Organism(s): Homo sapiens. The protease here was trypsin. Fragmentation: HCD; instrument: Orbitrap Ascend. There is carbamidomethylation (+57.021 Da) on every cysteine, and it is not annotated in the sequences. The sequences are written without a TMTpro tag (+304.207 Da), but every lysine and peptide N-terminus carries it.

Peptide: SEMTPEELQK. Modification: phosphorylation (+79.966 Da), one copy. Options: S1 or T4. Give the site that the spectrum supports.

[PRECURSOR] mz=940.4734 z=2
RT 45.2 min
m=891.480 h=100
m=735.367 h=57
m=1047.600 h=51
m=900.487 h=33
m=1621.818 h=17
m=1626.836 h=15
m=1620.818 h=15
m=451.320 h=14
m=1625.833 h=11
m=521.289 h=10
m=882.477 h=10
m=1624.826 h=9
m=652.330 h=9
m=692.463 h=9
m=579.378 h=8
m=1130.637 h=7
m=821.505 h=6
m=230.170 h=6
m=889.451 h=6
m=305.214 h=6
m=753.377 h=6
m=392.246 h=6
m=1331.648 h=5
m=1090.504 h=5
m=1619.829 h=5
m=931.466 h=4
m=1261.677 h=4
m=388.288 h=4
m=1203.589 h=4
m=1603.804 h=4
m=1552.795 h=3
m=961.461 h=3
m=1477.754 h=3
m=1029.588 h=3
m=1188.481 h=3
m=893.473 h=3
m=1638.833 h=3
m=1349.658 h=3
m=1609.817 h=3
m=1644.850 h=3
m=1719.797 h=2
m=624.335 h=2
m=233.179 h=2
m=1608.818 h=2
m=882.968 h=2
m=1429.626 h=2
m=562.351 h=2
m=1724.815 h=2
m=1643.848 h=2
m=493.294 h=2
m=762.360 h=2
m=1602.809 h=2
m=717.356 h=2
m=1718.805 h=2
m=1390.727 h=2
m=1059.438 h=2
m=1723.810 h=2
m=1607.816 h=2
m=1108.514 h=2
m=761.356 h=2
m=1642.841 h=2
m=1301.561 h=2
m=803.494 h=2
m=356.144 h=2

Checked against b1 at 392.246, b2 at 521.289 and b3 at 652.330: T4 fits, no fit for S1. Assigned site T4: SEMT(+79.97)PEELQK.

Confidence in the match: 99%
Fragment ions:
305.214 intact tag
356.144 PEE internal
392.246 b1
451.320 y1
493.294 a2
521.289 b2
562.351 y2-17
579.378 y2
624.335 a3
652.330 b3
692.463 y3
735.367 b4-98
803.494 y4-18
821.505 y4
891.480 prec-98^2
931.466 prec-18^2
961.461 b6-98
1029.588 y6-18
1047.600 y6
1059.438 b6
1090.504 b7-98
1130.637 y7-98
1188.481 b7
1203.589 b8-98
1261.677 y8-98
1301.561 b8
1331.648 b9-98
1390.727 y9-98
1429.626 b9